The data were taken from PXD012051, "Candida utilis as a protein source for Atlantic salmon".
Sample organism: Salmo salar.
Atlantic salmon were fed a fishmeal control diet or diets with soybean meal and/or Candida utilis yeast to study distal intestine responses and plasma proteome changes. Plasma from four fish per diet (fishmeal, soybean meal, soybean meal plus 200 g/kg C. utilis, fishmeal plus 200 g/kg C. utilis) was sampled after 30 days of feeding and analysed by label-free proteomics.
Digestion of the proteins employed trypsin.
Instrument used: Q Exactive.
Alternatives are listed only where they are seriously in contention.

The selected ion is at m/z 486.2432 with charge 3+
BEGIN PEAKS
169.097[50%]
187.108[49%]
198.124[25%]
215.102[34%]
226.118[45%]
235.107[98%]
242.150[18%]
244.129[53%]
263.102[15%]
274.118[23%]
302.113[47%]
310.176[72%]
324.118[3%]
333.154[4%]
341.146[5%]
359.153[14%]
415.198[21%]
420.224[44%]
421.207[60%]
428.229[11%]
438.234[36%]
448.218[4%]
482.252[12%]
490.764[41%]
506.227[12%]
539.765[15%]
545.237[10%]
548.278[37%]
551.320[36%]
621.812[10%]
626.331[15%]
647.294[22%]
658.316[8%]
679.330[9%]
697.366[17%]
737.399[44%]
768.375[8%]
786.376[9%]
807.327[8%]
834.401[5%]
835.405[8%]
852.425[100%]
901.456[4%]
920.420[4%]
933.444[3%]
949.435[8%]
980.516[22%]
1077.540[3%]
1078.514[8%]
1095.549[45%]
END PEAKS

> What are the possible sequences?
VDFN(+0.98)KDWIQYK, near certain

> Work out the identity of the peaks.
y2 +YK at 310.18, y3 +Q at 438.23, y4 +I at 551.32, y5 +W at 737.40, y6 +D at 852.43, y7 +K at 980.52, y7²⁺ at 490.76, y8 +N(+0.98) at 1095.55, y8²⁺ at 548.28, y9²⁺ +F at 621.81, y10²⁺ +D at 679.33, b2 +VD at 215.10, y3-H2O at 420.22, y3-NH3 at 421.21, y6-NH3 at 835.41, y7-NH3²⁺ at 482.25, y8-H2O at 1077.54, y8-NH3 at 1078.51, y8-NH3²⁺ at 539.77, b10-NH3²⁺ at 647.29, a2 at 187.11, internal-DF-CO at 235.11, internal-IQ at 242.15, internal-N(+0.98)K at 244.13, internal-DF at 263.10, internal-DW-CO at 274.12, internal-DW at 302.11, internal-DWI at 415.20, internal-WIQ at 428.23, internal-DFN(+0.98)K at 506.23, internal-N(+0.98)KDW at 545.24

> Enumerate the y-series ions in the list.
y2, y3, y4, y5, y6, y7, y8, y9 and y10.

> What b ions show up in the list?
b2.

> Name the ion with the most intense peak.
Ion: y6. m/z: 852.425. Corresponds to the last 6 residues (DWIQYK), charge 1+.